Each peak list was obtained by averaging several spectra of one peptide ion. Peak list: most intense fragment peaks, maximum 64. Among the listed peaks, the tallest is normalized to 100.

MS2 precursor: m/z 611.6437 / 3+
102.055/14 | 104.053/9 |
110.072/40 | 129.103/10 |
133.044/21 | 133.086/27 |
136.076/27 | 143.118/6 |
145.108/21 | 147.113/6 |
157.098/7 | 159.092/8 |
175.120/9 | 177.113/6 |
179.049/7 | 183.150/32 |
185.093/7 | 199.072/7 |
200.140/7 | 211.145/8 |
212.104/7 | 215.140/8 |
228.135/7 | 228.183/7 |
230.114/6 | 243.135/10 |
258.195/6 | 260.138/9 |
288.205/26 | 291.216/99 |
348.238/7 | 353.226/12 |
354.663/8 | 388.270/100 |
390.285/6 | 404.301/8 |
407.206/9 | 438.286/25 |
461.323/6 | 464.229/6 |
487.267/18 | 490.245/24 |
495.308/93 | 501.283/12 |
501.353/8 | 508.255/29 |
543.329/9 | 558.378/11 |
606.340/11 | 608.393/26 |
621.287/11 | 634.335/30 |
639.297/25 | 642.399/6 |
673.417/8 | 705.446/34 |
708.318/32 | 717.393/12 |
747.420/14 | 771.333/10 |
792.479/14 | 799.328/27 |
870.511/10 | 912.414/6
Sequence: (itraq4)-DFTMC(cam)LESPIGFK(itraq4)
Certainty: near certain
PTMs: an iTRAQ 4-plex tag on the N-terminus, carbamidomethylation on C5 and an iTRAQ 4-plex tag on K13
Formula: C77[13C]6H129N17[15N]2O23S2
Theoretical neutral mass: 1831.9092 Da
Share of listed intensity explained: 46%
Bond coverage: 12 of 12
Order taken from the database: none
Fragment ions:
291.216 → y1
438.286 → y2
495.308 → y3
608.393 → y4
705.446 → y5
353.226 → y5(2+)
792.479 → y6
260.138 → b1
407.206 → b2
508.255 → b3
639.297 → b4
799.328 → b5
912.414 → b6
490.245 → b3-18
621.287 → b4-18
771.333 → a5
102.055 → imm. E
104.053 → imm. M
133.044 → imm. C(cam)
145.108 → intact tag

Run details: Organism of origin: Plasmodium falciparum. These are HCD spectra.